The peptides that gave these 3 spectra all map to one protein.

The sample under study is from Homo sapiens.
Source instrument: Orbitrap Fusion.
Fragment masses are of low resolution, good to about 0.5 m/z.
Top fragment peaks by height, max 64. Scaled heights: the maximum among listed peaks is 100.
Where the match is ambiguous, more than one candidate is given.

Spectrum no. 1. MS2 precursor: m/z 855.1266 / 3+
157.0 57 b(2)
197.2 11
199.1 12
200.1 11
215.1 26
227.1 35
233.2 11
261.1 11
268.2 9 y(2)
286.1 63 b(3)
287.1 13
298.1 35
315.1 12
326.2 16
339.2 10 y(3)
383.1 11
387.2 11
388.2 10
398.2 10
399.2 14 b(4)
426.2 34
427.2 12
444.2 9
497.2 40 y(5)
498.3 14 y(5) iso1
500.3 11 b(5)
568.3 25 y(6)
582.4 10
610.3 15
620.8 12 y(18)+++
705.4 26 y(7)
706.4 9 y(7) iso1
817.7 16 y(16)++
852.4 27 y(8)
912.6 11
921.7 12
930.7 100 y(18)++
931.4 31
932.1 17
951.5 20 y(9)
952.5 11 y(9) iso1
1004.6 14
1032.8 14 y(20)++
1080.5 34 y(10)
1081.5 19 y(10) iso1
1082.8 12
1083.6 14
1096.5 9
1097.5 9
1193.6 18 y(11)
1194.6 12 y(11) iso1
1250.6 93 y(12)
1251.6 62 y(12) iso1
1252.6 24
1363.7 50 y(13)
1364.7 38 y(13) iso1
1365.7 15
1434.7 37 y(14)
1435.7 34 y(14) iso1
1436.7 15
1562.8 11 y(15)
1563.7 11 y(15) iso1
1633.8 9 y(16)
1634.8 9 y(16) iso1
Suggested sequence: GVEITGFPEAQALGLEVFHAGTALK(+8) - 99%

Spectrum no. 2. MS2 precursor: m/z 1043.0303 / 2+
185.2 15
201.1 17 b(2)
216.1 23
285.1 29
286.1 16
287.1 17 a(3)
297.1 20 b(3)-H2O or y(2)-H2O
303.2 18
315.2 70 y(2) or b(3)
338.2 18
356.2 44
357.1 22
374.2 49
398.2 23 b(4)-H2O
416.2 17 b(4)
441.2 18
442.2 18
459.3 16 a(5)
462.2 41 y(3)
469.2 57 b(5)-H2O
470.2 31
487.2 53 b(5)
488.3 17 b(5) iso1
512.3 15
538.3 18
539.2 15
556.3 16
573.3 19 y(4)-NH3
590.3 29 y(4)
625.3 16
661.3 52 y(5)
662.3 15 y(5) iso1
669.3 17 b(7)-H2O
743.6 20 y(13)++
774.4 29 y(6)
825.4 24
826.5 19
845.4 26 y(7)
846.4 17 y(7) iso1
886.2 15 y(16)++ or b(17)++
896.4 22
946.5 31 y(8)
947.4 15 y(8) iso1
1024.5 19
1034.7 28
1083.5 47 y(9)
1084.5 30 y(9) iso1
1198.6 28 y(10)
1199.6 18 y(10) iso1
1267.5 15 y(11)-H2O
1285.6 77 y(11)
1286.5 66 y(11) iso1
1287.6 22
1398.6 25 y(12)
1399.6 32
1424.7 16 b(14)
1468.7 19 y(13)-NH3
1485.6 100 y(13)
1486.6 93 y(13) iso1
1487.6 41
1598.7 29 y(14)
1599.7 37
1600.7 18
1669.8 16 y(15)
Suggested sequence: ISNTAISISDHTALAQFC(cam)K(+8) - 99%

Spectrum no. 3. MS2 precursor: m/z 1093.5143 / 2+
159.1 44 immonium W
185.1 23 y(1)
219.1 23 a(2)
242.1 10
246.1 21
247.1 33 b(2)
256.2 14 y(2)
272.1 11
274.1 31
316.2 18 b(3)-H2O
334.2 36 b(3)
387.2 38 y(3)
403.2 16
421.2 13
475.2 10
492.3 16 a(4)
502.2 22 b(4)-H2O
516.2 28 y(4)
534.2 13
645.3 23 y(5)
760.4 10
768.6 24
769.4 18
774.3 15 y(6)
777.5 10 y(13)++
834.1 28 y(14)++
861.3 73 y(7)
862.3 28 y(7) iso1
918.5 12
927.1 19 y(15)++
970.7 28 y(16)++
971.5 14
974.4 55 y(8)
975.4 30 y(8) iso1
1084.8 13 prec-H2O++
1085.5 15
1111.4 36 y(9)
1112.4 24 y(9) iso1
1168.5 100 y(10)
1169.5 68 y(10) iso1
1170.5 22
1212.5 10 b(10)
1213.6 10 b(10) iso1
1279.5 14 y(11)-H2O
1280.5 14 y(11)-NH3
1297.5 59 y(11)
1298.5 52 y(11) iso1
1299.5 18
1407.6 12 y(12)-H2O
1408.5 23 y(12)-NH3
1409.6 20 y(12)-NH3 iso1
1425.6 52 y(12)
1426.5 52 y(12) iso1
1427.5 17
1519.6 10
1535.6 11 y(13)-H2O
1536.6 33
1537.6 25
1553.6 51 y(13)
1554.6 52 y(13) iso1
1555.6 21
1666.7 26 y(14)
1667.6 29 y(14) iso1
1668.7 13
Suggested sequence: VFSWLQQEGHLSEEEMAR(+10) - 99%

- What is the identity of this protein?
  Trifunctional purine biosynthetic protein adenosine-3 (GART, P22102).

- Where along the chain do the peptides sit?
  ISNTAISISDHTALAQFCK (45-63), GVEITGFPEAQALGLEVFHAGTALK (351-375), VFSWLQQEGHLSEEEMAR (712-729).

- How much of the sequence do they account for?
  Of 1010 residues, they cover 62 (6%).